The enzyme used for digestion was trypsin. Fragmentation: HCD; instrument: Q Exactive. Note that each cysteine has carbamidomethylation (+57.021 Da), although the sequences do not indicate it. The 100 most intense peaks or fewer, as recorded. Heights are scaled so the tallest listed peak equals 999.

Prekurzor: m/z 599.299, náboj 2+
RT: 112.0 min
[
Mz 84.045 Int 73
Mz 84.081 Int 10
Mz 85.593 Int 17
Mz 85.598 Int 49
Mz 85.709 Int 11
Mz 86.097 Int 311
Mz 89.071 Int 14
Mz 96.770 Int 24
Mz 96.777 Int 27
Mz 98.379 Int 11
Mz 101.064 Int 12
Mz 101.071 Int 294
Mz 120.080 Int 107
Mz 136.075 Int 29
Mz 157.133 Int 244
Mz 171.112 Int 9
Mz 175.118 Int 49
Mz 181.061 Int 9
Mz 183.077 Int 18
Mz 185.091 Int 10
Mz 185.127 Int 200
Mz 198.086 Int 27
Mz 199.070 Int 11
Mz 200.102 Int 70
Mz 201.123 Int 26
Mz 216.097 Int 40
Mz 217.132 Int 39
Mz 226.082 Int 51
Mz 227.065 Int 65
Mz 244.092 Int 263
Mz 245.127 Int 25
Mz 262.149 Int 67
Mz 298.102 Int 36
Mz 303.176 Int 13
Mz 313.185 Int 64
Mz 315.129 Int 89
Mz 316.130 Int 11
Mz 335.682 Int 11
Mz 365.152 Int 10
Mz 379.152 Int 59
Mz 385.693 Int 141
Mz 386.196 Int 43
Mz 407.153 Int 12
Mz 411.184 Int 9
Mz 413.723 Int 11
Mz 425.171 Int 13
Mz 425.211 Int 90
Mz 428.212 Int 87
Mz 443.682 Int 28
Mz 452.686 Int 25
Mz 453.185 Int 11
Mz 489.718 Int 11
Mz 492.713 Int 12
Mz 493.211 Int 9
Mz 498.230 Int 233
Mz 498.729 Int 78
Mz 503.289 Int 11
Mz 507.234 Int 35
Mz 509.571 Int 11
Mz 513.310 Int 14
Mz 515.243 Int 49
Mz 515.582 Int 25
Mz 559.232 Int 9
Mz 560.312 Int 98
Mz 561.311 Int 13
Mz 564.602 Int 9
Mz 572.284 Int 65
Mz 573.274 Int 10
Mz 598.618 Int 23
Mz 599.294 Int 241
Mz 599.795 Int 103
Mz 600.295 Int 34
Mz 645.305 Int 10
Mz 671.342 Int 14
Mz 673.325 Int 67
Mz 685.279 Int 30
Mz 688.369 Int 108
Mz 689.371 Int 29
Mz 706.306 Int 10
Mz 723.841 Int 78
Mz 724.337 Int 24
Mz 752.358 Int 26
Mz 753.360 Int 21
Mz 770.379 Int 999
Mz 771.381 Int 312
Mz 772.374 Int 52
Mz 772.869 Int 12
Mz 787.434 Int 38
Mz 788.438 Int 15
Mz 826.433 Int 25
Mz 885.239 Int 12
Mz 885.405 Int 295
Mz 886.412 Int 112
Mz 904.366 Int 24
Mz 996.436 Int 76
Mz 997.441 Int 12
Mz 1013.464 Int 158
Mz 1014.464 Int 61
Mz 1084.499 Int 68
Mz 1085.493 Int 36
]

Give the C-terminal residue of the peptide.
Arginine [R].

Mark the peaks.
{"84.045": "imm Q-NH3", "86.097": "imm L/I", "101.071": "imm Q", "120.080": "imm F", "136.075": "imm Y", "157.133": "a2", "175.118": "y1", "185.127": "b2", "200.102": "AQ internal", "216.097": "QD-CO internal", "244.092": "QD internal", "262.149": "y2", "313.185": "b3", "315.129": "AQD internal", "316.130": "AQD internal isotope", "385.693": "y6²⁺", "386.196": "y6²⁺ isotope", "411.184": "b4-NH3", "425.211": "y3", "428.212": "b4", "498.230": "y8-H2O²⁺", "498.729": "y8-H2O²⁺ isotope", "507.234": "y8²⁺", "572.284": "y4", "599.294": "p²⁺", "599.795": "p²⁺ isotope", "600.295": "p²⁺ 2nd isotope", "673.325": "y5", "770.379": "y6", "771.381": "y6 isotope", "885.405": "y7", "886.412": "y7 isotope", "996.436": "y8-NH3", "997.441": "y8-NH3 isotope", "1013.464": "y8", "1014.464": "y8 isotope", "1084.499": "y9", "1085.493": "y9 isotope"}

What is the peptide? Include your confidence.
LAQDPTFYSR
Chance of being right: 0.99

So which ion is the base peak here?
The ion observed at m/z 770.379 is y6. It represents the last 6 residues (PTFYSR), charge 1+.

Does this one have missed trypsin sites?
Count: 0.

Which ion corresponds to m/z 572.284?
What appears at m/z 572.284 is y4, namely the last 4 residues (FYSR), charge 1+.